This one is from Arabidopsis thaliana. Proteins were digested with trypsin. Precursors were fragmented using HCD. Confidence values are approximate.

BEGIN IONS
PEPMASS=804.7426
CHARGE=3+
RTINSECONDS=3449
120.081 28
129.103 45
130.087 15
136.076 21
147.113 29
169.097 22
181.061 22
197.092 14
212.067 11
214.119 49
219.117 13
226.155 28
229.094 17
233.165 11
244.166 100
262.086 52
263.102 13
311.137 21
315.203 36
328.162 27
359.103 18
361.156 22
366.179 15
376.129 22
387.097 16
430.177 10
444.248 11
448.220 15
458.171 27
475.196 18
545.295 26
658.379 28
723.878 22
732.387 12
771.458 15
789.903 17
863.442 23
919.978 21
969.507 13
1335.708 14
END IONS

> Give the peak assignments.
244.17 [y2], 262.09 [int NM(+15.99)], 214.12 [b2], 129.10 [y1-H2O], 315.20 [y3], 147.11 [y1], 658.38 [y6], 226.16 [y2-H2O], 120.08 [imm. F], 458.17 [b4-NH3], 328.16 [b3], 545.30 [y5], 863.44 [y15++], 723.88 [y13-NH3++], 169.10 [int AP], 361.16 [int NM(+15.99)V], 376.13 [int NNM(+15.99)], 136.08 [imm. Y], 311.14 [b3-NH3], 919.98 [y16++], 475.20 [b4], 789.90 [y14++], 229.09 [int NN], 771.46 [y7], 130.09 [y1-NH3], 197.09 [b2-NH3], 1335.71 [y12], 969.51 [y17++], 263.10 [int FD], 732.39 [y13++], 444.25 [y4]

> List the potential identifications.
* VNNM(+15.99)VLFDQGTYDKLLTEAPK, probability 0.99

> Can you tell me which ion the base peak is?
The annotation at m/z 244.166 is y2, which stands for the last 2 residues (PK), charge 1+.

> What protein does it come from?
Small ribosomal subunit protein eS25y (RPS25B, Q9SIK2), residues 37 to 57 (not unique: other genes encoding it, 2).

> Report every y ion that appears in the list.
y1, y2, y3, y4, y5, y6, y7, y12, y13, y14, y15, y16 and y17.